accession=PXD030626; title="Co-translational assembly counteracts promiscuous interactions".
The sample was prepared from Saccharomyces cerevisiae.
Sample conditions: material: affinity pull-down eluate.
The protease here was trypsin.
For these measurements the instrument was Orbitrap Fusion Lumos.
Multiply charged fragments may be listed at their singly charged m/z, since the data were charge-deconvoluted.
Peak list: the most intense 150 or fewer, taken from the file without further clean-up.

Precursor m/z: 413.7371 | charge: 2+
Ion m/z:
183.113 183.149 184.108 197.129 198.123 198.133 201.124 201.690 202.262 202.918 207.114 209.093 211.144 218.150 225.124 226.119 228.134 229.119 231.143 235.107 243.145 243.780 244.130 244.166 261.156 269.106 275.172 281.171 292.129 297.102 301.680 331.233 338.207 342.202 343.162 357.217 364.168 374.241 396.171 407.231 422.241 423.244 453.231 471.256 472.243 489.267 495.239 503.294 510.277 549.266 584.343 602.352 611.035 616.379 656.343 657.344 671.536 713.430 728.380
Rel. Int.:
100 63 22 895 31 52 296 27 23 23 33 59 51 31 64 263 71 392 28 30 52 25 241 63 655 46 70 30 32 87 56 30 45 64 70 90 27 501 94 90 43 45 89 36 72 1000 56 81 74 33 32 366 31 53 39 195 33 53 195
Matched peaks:
ion	m/z
a2	197.13
a2 13C	198.13
LD-CO internal	201.12
b2-H2O	207.11
b2	225.12
LN internal	228.13
LD internal	229.12
y2-H2O	243.15
y2-NH3	244.13
y2	261.16
y5++	301.68
b3	338.21
ILD internal	342.20
DLN internal	343.16
y3-NH3	357.22
y3	374.24
b4	453.23
y4-H2O	471.26
y4-NH3	472.24
y4	489.27
y5-H2O	584.34
y5	602.35
Proposed peptide: (pyro)-QILDLNK - confident, 98%
Formula: C37H63N9O12
Theoretical neutral mass: 825.4596 Da
Intensity explained: 69%
Cleavages seen: 4 of 6
Precursor neutral mass: 825.460 Da